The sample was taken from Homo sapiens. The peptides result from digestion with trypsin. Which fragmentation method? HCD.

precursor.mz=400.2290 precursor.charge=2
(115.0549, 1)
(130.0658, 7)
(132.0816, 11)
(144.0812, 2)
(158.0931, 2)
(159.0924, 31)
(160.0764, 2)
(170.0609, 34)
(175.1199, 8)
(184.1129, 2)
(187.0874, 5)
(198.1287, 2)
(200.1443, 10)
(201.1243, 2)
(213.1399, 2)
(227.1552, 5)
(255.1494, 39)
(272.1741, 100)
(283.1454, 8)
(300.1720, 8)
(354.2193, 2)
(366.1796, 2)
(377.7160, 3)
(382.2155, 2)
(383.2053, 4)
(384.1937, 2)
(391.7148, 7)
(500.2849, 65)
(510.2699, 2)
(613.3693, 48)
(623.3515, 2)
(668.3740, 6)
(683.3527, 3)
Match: WLVEPR (prob. 0.95)
Formula: C38H58N10O9
Monoisotopic mass: 798.4388 Da
Intensity explained: 74%
Bonds covered: 4 of 5
Observed mass: 798.443 Da
Residues whose order the peaks leave open: V3-E4
Matched peaks: 175.12 = y1, 272.17 = y2, 500.28 = y4, 613.37 = y5, 300.17 = b2, 158.09 = y1-17, 255.15 = y2-17, 383.21 = y3-18, 384.19 = y3-17, 510.27 = b4-18, 391.71 = precursor-17^2+, 159.09 = W immonium